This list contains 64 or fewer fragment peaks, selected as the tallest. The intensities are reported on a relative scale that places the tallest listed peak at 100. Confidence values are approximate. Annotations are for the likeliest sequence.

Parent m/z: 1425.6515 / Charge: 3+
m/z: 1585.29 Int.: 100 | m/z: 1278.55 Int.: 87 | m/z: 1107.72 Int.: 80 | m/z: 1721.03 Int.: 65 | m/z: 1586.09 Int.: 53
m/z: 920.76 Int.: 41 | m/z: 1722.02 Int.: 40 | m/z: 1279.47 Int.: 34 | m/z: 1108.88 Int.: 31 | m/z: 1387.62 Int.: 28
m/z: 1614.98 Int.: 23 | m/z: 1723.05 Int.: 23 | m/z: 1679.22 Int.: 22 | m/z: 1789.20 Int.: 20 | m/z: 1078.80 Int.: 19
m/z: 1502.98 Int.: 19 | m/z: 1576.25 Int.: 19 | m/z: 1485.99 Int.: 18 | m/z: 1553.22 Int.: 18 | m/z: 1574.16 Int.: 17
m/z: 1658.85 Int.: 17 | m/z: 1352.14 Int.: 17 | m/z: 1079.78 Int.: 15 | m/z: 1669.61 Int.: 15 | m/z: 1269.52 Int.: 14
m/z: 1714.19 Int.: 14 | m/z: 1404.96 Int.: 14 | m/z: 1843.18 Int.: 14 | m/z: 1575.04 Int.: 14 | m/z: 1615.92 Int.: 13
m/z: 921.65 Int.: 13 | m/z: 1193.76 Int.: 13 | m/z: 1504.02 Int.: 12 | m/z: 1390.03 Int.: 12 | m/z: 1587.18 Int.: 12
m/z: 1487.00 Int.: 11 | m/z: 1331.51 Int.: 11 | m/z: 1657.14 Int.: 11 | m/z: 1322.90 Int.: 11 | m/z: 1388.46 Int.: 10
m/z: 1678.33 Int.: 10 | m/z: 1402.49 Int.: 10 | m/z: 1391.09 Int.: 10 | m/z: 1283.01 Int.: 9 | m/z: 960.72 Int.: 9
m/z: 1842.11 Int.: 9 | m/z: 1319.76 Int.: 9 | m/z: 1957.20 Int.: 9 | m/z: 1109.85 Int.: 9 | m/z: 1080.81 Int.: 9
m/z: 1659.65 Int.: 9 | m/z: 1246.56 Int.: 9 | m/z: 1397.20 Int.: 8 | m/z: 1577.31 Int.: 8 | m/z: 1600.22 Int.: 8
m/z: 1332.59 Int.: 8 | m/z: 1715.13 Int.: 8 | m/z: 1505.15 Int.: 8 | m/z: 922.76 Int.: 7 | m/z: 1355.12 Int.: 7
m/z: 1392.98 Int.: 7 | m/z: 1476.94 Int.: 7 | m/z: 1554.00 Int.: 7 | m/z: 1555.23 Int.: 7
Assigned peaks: 920.76 [y9], 1078.80 [y11 +GT], 1193.76 [y12 +D], 1322.90 [y13 +E], 1485.99 [y14 +Y], 1614.98 [y15 +E], 1842.11 [y18 +GAV], 1957.20 [y19 +D], 960.72 [b8], 1107.72 [b9 +F], 1502.98 [b14], 1246.56 [b23++], 1331.51 [b25++ +AV], 1669.61 [b31-H2O++], 921.65 [y9 isotope], 1108.88 [b9 isotope], 1487.00 [y14 isotope], 1504.02 [b14 isotope], 1615.92 [y15 isotope]
Best hit: DGLHYNPYFPGGAIAM(diox)PQILMDGAVEYEDGTPATASQM(ox)AK
Probability correct: 20%
Could also be: DGLHYNPYFPGGAIAMPQILM(diox)DGAVEYEDGTPATASQM(ox)AK [15%]; another sequence or form [65%]
The peaks do not settle the modification site.
Neutral mass: 4273.933 Da

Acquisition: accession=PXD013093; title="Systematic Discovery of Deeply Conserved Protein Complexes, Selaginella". The material is from Selaginella moellendorffii. The sample was digested using trypsin. Tandem mass spectra were obtained on Orbitrap Fusion Lumos. The fragment scans are low resolution (about ±0.5 m/z).